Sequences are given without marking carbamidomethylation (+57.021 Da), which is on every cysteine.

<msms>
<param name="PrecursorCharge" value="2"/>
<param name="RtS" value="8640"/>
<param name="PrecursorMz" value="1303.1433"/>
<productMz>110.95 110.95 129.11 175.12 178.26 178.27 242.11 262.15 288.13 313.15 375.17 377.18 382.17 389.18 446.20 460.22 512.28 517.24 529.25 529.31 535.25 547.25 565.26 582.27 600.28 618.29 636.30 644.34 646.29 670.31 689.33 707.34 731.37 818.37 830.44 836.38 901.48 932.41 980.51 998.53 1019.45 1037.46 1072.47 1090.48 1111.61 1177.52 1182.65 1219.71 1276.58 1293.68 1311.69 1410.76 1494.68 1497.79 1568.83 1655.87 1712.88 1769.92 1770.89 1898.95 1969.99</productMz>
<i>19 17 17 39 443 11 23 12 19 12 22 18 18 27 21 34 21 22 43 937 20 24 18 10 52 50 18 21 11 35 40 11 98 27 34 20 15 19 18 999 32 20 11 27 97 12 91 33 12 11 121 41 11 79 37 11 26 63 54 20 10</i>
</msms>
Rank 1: TASFASAAEGGSASVEAIPAVSDPGLSR [confident]
PTMs: none
Molecular formula: C110H177N31O42
Error: +2.0 ppm
Share of listed intensity explained: 79%
Backbone bonds with an ion: 20 of 27
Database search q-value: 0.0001
Taxon: Rhizobium etli
Order not shown by the fragments: T1-S6, P24-L26
Ion assignments:
ion	m/z
y10	998.53
y5	529.31
y13	1311.69
y7	731.37
y11	1111.61
y12	1182.65
y15	1497.79
y19	1769.92
b7-H2O	618.29
y14	1410.76
b8-H2O	689.33
y1	175.12
y16	1568.83
b5-H2O	460.22
y8	830.44
b12-H2O	1019.45
b9-H2O	818.37
b13-H2O	1090.48
b4-H2O	389.18
y18	1712.88
b6-H2O	547.25
b3-H2O	242.11
y6	644.34
y5-NH3	512.28
y20	1898.95
b9	836.38
b12	1037.46
b11-H2O	932.41
y10-H2O	980.51
internal ASFA	377.18
b7	636.30
b6	565.26
y9	901.48
y2	262.15
b14-H2O	1177.52
b15-H2O	1276.58
y13-H2O	1293.68
b8	707.34
y17	1655.87
b17	1494.68
y21	1969.99

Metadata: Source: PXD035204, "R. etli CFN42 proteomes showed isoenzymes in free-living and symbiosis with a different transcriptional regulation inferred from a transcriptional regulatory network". Species: Rhizobium etli CFN 42. Experimental condition: strain: CFN42; material: free-living cells; setting: free-living culture; time: 6 h growth; medium: minimal medium with ammonium chloride and succinate. The peptides result from digestion with trypsin. Instrument: LTQ; fragmentation: HCD.